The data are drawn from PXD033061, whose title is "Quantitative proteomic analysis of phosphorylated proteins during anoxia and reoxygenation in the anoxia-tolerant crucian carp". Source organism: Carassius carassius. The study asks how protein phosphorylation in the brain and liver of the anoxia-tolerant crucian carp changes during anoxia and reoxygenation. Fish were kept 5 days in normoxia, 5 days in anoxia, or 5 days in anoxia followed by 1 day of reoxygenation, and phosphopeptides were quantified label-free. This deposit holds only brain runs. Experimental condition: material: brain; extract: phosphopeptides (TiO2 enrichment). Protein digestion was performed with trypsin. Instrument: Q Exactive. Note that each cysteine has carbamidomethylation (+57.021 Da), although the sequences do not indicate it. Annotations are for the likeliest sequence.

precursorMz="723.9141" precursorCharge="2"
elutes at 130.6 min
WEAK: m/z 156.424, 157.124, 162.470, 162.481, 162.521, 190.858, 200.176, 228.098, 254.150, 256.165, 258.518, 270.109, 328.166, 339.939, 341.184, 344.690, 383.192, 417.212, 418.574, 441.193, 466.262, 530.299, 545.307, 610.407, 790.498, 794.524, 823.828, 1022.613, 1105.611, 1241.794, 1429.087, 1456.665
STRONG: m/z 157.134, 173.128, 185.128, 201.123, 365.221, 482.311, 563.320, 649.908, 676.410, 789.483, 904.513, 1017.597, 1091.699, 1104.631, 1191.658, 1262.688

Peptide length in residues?
14 amino acid residues.

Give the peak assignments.
157.134: a2
185.128: b2
201.123: y2-17
256.165: b3
365.221: y3
417.212: internal-PTFA
466.262: y4
545.307: y5-18
563.320: y5
676.410: y6
789.483: y7
904.513: y8
1017.597: y9
1104.631: y10
1191.658: y11
1262.688: y12

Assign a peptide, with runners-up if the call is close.
ALASSLDILPTFAK (99%)